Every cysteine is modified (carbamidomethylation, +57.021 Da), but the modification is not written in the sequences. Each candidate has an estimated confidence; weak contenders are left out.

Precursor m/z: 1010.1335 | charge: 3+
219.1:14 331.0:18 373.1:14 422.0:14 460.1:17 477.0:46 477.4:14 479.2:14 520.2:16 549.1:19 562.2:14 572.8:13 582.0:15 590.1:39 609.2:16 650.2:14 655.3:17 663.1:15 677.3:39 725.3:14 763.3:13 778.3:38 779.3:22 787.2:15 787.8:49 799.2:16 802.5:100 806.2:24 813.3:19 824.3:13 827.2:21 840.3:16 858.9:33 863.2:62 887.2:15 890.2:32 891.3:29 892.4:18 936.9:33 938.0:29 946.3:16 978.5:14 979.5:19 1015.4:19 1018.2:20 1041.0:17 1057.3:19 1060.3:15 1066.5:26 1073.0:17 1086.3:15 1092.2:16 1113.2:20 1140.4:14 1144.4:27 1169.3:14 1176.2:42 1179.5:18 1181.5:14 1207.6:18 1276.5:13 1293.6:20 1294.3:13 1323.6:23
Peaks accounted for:
y4	477.0
b21^2	1176.2
y5	590.1
y6	677.3
y7	778.3
b10-NH3	1144.4
y7 13C	779.3
y12	1293.6
b9-NH3	1057.3
y11	1179.5
y4-NH3	460.1
b7	840.3
b19-H2O^2	1060.3
a6	725.3
a2	219.1
y9	978.5
b23^2 or y12-NH3	1276.5
Best candidate: FVTNYQSSFSMNTDINNSSLTSINSEK (fairly confident, 90%)
Formula: C128H198N34O49S; Theoretical neutral mass: 3027.3768 Da; Mass error: +0.6 ppm; Matched intensity: 29%; Backbone bonds with an ion: 8 of 26; Source protein: Sulfite reductase [ferredoxin] (Tery_3544, Q10YP3); Residues: 582-608; Residues whose order the peaks leave open: F1-S7, S8-I15, N17-S18, S19-L20, N24-K27

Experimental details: Derived from Trichodesmium erythraeum IMS101. Sample conditions: strain: IMS101. The protease used was trypsin. The peptides were measured on Orbitrap Fusion. MS2 resolution: low (0.5 m/z tolerance).